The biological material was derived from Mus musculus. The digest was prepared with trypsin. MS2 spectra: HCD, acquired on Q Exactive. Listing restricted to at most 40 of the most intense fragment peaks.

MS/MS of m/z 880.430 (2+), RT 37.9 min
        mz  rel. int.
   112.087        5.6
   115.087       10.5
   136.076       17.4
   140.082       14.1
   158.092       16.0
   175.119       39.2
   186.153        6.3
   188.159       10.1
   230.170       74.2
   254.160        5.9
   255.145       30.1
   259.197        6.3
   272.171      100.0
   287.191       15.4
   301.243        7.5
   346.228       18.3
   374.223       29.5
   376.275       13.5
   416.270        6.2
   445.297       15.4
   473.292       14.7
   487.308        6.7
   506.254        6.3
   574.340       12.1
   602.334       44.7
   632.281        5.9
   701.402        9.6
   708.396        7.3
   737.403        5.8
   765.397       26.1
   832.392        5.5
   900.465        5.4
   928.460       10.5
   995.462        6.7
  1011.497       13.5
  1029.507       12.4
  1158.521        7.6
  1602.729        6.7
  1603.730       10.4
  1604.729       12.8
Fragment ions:
175.119	y1 +R
272.171	y2 +P
632.281	y5 +AC(cam)E
832.392	y7 +TV
995.462	y8 +Y
1158.521	y9 +Y
287.191	b1 +(tmt)-G
374.223	b2 +S
473.292	b3 +V
602.334	b4 +E
765.397	b5 +Y
928.460	b6 +Y
1029.507	b7 +T
158.092	y1-NH3
254.160	y2-H2O
255.145	y2-NH3
1011.497	b7-H2O
259.197	a1
346.228	a2
445.297	a3
574.340	a4
737.403	a5
900.465	a6
112.087	immonium R-NH3
136.076	immonium Y
230.170	tag ion
Putative peptide: (tmt)-GSVEYYTVAC(cam)EPR, 99%
Modified residues: a TMT 6/10/11-plex tag on the N-terminus and carbamidomethylation on C10
Chemical formula: C74[13C]4H119N18[15N]O25S
Neutral mass: 1758.845 Da